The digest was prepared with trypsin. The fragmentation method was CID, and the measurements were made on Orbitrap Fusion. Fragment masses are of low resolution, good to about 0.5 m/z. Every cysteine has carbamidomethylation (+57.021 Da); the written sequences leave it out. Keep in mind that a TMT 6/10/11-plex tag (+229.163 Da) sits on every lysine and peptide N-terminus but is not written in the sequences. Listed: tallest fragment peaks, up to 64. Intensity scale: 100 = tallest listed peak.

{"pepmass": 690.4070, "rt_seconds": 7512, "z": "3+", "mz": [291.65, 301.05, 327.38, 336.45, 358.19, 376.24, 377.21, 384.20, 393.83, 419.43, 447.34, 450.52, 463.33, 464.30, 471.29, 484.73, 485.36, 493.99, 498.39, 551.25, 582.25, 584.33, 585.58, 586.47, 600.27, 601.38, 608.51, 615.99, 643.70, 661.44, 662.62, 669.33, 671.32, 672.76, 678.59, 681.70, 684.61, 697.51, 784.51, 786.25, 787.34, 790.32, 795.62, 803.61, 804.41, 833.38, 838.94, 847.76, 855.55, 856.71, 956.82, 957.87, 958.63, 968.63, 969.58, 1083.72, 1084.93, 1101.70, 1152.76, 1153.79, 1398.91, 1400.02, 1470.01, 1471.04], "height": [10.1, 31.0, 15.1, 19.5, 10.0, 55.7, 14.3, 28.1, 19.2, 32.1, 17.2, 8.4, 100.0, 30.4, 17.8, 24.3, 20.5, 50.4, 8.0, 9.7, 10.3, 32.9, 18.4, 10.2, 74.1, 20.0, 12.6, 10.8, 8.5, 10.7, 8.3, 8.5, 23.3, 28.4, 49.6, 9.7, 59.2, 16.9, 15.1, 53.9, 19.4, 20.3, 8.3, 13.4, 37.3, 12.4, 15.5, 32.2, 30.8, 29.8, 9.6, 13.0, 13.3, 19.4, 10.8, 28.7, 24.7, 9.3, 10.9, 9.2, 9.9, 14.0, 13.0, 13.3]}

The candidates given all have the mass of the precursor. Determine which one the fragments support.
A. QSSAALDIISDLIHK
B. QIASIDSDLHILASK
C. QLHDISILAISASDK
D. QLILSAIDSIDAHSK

QLILSAIDSIDAHSK, choice D.

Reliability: very high
Ions assigned:
m/z 463.33: y(2)
m/z 600.27: y(3)
m/z 684.61: precursor-H2O+++
m/z 376.24: y(1)
m/z 786.25: y(5)
m/z 493.99: y(7)++
m/z 804.41: b(13)++
m/z 584.33: b(3)
m/z 847.76: b(14)++
m/z 855.55: b(6)
m/z 464.30: y(2) iso1
m/z 1083.72: b(8)
m/z 484.73: b(7)++ or y(7)-H2O++
m/z 671.32: y(4)
m/z 601.38: y(3) iso1
m/z 336.45: y(4)++
m/z 968.63: b(7)
m/z 787.34: y(5) iso1
m/z 393.83: y(5)++
m/z 471.29: b(2)
m/z 697.51: b(4)
m/z 838.94: b(14)-NH3++ or b(14)-H2O++
m/z 784.51: b(5)
m/z 377.21: y(1) iso1
m/z 969.58: b(7) iso1
m/z 358.19: b(1)
m/z 551.25: y(8)++
m/z 643.70: y(10)++
m/z 450.52: y(6)++